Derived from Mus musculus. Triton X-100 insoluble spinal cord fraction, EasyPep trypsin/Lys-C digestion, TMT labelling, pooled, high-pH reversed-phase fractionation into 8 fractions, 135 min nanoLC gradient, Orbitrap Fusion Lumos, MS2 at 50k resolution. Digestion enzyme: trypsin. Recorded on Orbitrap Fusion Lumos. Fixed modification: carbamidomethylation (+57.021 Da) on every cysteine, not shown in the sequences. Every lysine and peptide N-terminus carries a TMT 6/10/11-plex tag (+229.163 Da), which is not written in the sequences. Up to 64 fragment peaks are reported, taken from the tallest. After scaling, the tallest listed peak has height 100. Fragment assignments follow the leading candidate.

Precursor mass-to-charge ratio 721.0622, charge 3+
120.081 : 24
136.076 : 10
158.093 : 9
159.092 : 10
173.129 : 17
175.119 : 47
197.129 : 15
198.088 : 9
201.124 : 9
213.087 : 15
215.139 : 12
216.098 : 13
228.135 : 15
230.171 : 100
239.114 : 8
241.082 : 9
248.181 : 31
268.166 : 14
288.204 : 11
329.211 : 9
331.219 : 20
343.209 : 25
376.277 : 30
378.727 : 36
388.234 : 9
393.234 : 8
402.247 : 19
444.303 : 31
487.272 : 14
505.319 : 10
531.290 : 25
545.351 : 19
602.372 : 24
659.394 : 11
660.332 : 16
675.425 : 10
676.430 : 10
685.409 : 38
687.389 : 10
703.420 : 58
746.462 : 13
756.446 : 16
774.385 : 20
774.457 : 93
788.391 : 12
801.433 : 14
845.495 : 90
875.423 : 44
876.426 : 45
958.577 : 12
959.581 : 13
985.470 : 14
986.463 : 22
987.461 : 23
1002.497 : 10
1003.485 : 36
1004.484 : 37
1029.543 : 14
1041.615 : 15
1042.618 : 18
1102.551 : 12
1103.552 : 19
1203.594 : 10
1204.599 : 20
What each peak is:
y1 +R: 175.119
y2 +L: 288.204
y3 +N: 402.247
y4 +E: 531.290
y5 +E: 660.332
y6 +Q: 788.391
y7 +S: 875.423
y8 +Q: 1003.485
y9 +V: 1102.551
y10 +T: 1203.594
b1 +T: 331.219
b2 +L: 444.303
b3 +T: 545.351
b4 +G: 602.372
b5 +T: 703.420
b6 +A: 774.457
b7 +A: 845.495
b8 +L: 958.577
y1-NH3: 158.093
y8-H2O: 985.470
y8-NH3: 986.463
b5-H2O: 685.409
b6-H2O: 756.446
b9-H2O: 1041.615
a5: 675.425
a6: 746.462
int. TV-CO: 173.129
int. LT-H2O: 197.129
int. QS-H2O: 198.088
int. TV: 201.124
int. LT: 215.139
int. QS: 216.098
int. VQ: 228.135
intact tag: 230.171
y7 M+1: 876.426
b8 M+1: 959.581
y8-NH3 M+1: 987.461
y8 M+1: 1004.484
b9-H2O M+1: 1042.618
Candidate peptides: {"TLTGTAALTVQSQEENLR": 0.99}
PTMs: only the fixed ones
Calculated mass: 2160.1589 Da
Share of listed intensity explained: 73%
Backbone bonds with an ion: 17 of 17
Protein: Leukotriene A-4 hydrolase (Lta4h, P24527)
Position in protein: 34-51
Organism: Mus musculus
Residues the ladder does not order: none